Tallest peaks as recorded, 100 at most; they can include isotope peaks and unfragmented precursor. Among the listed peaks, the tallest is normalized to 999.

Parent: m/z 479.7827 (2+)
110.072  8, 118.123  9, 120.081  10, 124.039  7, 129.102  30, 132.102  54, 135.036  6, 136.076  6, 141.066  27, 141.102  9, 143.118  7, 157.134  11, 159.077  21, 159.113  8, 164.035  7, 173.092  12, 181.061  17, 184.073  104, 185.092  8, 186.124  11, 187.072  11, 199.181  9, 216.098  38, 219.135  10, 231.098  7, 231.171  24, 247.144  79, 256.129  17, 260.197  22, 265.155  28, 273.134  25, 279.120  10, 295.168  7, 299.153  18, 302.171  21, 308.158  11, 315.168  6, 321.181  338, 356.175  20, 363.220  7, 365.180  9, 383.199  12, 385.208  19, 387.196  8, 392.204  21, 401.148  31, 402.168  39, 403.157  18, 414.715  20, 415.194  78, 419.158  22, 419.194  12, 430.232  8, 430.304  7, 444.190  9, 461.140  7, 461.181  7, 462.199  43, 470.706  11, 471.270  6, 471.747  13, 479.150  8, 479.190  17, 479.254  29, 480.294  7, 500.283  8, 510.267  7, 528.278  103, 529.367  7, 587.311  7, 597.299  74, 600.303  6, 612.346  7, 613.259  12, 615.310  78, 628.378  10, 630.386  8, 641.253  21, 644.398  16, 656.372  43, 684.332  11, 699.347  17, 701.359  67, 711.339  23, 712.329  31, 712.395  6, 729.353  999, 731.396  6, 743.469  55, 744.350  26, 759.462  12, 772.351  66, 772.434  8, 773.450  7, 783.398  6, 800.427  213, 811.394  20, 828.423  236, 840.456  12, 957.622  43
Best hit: TGGKGVDLVL
Estimated probability: 80%
Other contenders: none
Peaks accounted for:
132.10,y1
141.07,b2-H2O
159.08,b2
216.10,b3
231.17,y2
299.15,b7-H2O(2+)
308.16,b7(2+)
471.27,parent-NH3(2+)
500.28,b6
597.30,b7-H2O
615.31,b7
743.47,y7

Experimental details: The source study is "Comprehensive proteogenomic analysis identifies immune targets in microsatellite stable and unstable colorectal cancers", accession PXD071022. The sample comes from Homo sapiens. Recorded for this sample: material: primary tumor tissue (colon); clinical group: colorectal adenocarcinoma; extract: HLA class I peptides (W6/32 immunoprecipitation). These peptides were analyzed without prior protease digestion. Instrument = Orbitrap Ascend.